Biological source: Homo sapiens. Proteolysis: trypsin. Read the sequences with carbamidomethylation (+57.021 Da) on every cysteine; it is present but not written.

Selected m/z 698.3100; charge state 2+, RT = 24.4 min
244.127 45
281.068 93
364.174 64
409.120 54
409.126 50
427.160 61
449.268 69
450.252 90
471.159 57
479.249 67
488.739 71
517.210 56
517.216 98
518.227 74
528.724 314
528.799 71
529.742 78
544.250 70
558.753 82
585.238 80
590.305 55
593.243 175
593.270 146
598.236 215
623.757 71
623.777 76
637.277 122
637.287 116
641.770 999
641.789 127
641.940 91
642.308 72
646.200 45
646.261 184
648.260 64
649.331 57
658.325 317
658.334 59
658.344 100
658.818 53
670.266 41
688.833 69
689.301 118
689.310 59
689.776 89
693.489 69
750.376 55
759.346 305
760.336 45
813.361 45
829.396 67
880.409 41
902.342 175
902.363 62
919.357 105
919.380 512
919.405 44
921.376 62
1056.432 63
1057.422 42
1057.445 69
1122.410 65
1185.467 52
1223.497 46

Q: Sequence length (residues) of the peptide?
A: 10 residues long.

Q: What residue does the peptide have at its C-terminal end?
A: Arginine, written R.

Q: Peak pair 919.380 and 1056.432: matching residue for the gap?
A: Spacing 137.052 -> histidine (H), residue mass 137.059.

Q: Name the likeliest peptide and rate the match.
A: LPEHCIEY[Phospho]VR
How sure: 0.99

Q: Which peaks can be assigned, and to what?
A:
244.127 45 ?
281.068 93 ?
364.174 64 ?
409.120 54 ?
409.126 50 ?
427.160 61 ?
449.268 69 ?
450.252 90 ?
471.159 57 ?
479.249 67 ?
488.739 71 ?
517.210 56 ?
517.216 98 y3
518.227 74 ?
528.724 314 y7++
528.799 71 ?
529.742 78 ?
544.250 70 ?
558.753 82 ?
585.238 80 ?
590.305 55 ?
593.243 175 y8++
593.270 146 ?
598.236 215 ?
623.757 71 ?
623.777 76 ?
637.277 122 b5
637.287 116 ?
641.770 999 y9++
641.789 127 ?
641.940 91 ?
642.308 72 ?
646.200 45 int(CIEY[Phospho])
646.261 184 y4
648.260 64 ?
649.331 57 parent-H3PO4++
658.325 317 ?
658.334 59 ?
658.344 100 ?
658.818 53 ?
670.266 41 ?
688.833 69 ?
689.301 118 parent-H2O++
689.310 59 ?
689.776 89 ?
693.489 69 ?
750.376 55 ?
759.346 305 y5
760.336 45 ?
813.361 45 ?
829.396 67 ?
880.409 41 ?
902.342 175 y6-NH3
902.363 62 ?
919.357 105 ?
919.380 512 y6
919.405 44 ?
921.376 62 ?
1056.432 63 y7
1057.422 42 ?
1057.445 69 ?
1122.410 65 ?
1185.467 52 y8
1223.497 46 ?

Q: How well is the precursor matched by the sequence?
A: Calculation gives m/z 698.3100, hence an error of 0.0 ppm.